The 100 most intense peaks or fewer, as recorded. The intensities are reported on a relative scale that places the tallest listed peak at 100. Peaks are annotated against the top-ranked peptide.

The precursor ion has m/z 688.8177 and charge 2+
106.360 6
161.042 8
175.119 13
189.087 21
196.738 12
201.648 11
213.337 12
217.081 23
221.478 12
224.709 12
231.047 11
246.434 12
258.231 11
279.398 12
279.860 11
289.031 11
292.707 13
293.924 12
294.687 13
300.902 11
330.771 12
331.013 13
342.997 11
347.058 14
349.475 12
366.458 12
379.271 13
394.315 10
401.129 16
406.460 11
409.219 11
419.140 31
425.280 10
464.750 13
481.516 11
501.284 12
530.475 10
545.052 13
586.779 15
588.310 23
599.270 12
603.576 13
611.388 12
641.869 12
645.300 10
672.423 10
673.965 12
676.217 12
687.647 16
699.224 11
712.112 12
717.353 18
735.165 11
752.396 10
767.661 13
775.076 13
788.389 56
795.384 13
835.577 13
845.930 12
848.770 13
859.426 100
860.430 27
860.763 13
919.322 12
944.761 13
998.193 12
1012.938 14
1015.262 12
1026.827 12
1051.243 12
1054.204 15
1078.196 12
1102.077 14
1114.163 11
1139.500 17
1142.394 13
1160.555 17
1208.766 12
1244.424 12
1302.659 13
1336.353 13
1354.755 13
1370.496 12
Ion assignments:
y(1)	175.119
a(2)	189.087
b(2)	217.081
b(4)-H2O	401.129
b(4)	419.140
y(6)	588.310
y(13)(2+)	645.300
y(7)	717.353
y(8)	788.389
y(9)	859.426
y(9)+i	860.430
y(12)	1160.555
Top candidate: SESDVAAEEAAAAR, 0.99
Mods: none
Chemical formula: C54H89N17O25
Monoisotopic mass: 1375.6216 Da
Precursor error: -0.5 ppm
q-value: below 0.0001
Protein match: Prefoldin subunit 2 (CHLRE_07g342250v5, A0A2K3DKL0)
Protein's organism: Chlamydomonas reinhardtii
Precursor neutral mass: 1375.621 Da
Order not fixed by the main ion series: S3-D4, E9-A13

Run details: Biological source: Chlamydomonas reinhardtii. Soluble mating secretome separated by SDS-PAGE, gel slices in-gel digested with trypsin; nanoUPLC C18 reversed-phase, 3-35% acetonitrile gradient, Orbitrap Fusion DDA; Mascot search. Experimental condition: material: soluble secretome of mating gametes; extract: SDS-PAGE gel slice, tryptic digest. Digestion was done with trypsin. Instrument used: Orbitrap Fusion.